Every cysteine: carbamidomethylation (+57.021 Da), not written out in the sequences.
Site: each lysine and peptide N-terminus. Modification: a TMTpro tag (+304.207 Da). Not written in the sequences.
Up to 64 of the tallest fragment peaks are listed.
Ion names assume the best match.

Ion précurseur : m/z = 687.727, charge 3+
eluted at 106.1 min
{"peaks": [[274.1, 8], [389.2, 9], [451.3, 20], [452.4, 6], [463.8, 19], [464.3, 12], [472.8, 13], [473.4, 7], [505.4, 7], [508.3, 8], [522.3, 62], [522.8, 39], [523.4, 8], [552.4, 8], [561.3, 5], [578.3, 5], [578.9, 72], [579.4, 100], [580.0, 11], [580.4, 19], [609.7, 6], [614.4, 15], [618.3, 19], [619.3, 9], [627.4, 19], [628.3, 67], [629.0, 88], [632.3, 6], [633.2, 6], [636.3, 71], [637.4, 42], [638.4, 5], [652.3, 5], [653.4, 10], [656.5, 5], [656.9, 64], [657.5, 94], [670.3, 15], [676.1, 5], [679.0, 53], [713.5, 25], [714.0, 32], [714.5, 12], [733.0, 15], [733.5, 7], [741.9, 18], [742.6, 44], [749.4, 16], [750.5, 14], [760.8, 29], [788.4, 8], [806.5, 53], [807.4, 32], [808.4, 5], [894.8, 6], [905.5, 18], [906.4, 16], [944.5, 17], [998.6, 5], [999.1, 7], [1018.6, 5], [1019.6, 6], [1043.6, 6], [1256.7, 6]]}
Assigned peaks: y2 +VR at 274.1, y3 +D at 389.2, y4 +W[Trp->Kynurenin] at 579.4, y5 +G at 636.3, y6 +L at 749.4, y7 +G at 806.5, y8 +V at 905.5, y9 +L at 1018.6, b2 +EA at 505.4, b7 at 944.5, b7^2 at 472.8, b8 +V at 1043.6, b8^2 at 522.3, b9^2 +L at 578.9, b10^2 +V at 628.3, b11^2 +G at 656.9, b12^2 +L at 713.5, b13^2 +G at 741.9, b15^2 +W[Trp->Kynurenin]D at 894.8, y4-18 at 561.3, y5-18 at 618.3, y7-18 at 788.4, b13-18^2 at 733.0, y7 13C at 807.4
Peptide matches:
1) EAPGLTAVLVGLGW[Trp->Kynurenin]DVR (90%)
Calculated monoisotopic mass: 2060.1591 Da | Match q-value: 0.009 | Residues the ladder does not order: E1-A2, P3-A7, V16-R17

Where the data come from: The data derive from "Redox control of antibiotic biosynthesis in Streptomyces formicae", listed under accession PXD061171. Organism of origin: Streptomyces formicae. Sample details: material: whole-cell biomass; medium: SFM agar; time: 5 days growth. Proteins were subjected to digestion with trypsin. Mass spectrometer: Orbitrap Eclipse. Fragmentation method: CID. MS2 resolution: low (0.5 m/z tolerance).